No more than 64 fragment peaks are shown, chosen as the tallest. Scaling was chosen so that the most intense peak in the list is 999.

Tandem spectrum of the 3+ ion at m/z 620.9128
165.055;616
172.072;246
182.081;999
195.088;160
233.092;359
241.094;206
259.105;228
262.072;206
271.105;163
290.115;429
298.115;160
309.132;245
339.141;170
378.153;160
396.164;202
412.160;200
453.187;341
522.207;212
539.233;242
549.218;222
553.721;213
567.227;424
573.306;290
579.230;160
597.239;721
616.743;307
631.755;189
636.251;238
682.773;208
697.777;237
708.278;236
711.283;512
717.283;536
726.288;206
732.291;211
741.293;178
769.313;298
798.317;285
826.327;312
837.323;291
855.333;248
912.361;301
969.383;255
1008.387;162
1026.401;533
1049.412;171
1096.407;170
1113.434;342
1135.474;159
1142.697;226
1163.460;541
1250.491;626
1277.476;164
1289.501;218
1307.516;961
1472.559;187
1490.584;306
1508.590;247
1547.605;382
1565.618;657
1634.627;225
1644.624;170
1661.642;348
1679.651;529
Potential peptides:
- GGGSGGGHSGGSGGGHSGGSGGNY (99%)
Modifications: none | Chemical formula: C70H101N29O32 | Monoisotopic mass: 1859.7167 Da | Mass error: -0.1 ppm | Bond coverage: 16 of 23 | From protein: Keratin, type I cytoskeletal 9 (KRT9, P35527) | Residues: 535-558 | Protein's organism: Homo sapiens | Residues whose order the peaks leave open: G5-H8, S9-G10, G11-S12
Fragment assignments:
165.055;616 unassigned
172.072;246 b3
182.081;999 y1
195.088;160 internal GH
233.092;359 unassigned
241.094;206 b4-H2O
259.105;228 b4
262.072;206 unassigned
271.105;163 unassigned
290.115;429 unassigned
298.115;160 b5-H2O
309.132;245 internal GGGH
339.141;170 internal GGHS
378.153;160 unassigned
396.164;202 unassigned
412.160;200 b7-H2O
453.187;341 unassigned
522.207;212 unassigned
539.233;242 a8
549.218;222 b8-H2O
553.721;213 unassigned
567.227;424 b8
573.306;290 unassigned
579.230;160 unassigned
597.239;721 unassigned
616.743;307 b17-H2O^2+
631.755;189 unassigned
636.251;238 b9-H2O
682.773;208 b19^2+
697.777;237 unassigned
708.278;236 unassigned
711.283;512 b10
717.283;536 b20-H2O^2+
726.288;206 b20^2+
732.291;211 unassigned
741.293;178 unassigned
769.313;298 unassigned
798.317;285 unassigned
826.327;312 unassigned
837.323;291 b12-H2O
855.333;248 b12
912.361;301 b13
969.383;255 b14
1008.387;162 b15-H2O
1026.401;533 b15
1049.412;171 unassigned
1096.407;170 unassigned
1113.434;342 unassigned
1135.474;159 unassigned
1142.697;226 unassigned
1163.460;541 b16
1250.491;626 b17
1277.476;164 y16-NH3
1289.501;218 b18-H2O
1307.516;961 b18
1472.559;187 unassigned
1490.584;306 b21-H2O
1508.590;247 b21
1547.605;382 b22-H2O
1565.618;657 b22
1634.627;225 unassigned
1644.624;170 unassigned
1661.642;348 b23-H2O
1679.651;529 b23

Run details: Sample organism: Caenorhabditis elegans. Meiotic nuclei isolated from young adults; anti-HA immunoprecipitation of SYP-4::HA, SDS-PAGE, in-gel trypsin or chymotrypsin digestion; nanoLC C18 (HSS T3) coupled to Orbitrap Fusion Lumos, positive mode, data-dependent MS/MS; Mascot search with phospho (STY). Experimental condition: strain: syp-4::ha(ie29); gfp::cosa-1(meIs8); genotype: HA-tagged SYP-4, GFP-tagged COSA-1; material: meiotic nuclei from germline; time: young adult (48 hours after L1); medium: peptone-enriched nematode growth medium with E. coli OP50; treatment: bait: anti-HA antibody (SYP-4::HA); extract: anti-HA immunoprecipitation, in-gel digestion. Proteins were proteolysed with chymotrypsin.